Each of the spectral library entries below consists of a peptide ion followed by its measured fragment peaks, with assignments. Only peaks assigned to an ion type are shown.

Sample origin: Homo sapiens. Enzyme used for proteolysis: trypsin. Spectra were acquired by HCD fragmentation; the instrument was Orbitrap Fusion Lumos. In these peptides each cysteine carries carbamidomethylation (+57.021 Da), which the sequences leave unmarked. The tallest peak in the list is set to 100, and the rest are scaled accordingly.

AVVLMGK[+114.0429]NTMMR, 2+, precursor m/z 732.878
(143.12, 12.84)(a2) (171.11, 35.77)(b2) (185.17, 7.40)(internal VL-CO) (213.16, 4.90)(internal VL) (270.18, 57.13)(b3) (306.16, 5.08)(y2) (383.27, 14.69)(b4) (541.75, 14.88)(y8^2) (598.29, 14.75)(y9^2) (647.83, 11.07)(y10^2)
(652.29, 14.97)(y5) (894.44, 8.69)(y6) (934.41, 5.96)(y7-NH3) (951.45, 100.00)(y7) (1082.49, 84.86)(y8) (1195.57, 48.93)(y9) (1294.64, 19.78)(y10)
Probability: 99%

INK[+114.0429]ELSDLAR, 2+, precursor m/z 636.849
(175.12, 13.67)(y1) (228.13, 16.24)(b2) (246.16, 12.93)(y2) (357.19, 9.19)(internal NK[+114.0429]) (359.24, 22.33)(y3) (453.25, 7.26)(b3-NH3) (470.27, 24.27)(b3) (474.27, 10.37)(y4) (523.29, 45.07)(y8^2) (561.30, 56.49)(y5)
(571.80, 10.60)(y9-NH3^2) (580.31, 50.63)(y9^2) (599.32, 9.81)(b4) (627.85, 9.95)(prec-H2O^2) (628.34, 17.93)(prec-NH3^2) (674.38, 83.79)(y6) (785.41, 9.87)(y7-H2O) (803.43, 100.00)(y7) (1045.56, 48.49)(y8) (1142.59, 13.29)(y9-NH3)
(1159.62, 13.88)(y9)
Probability: 99%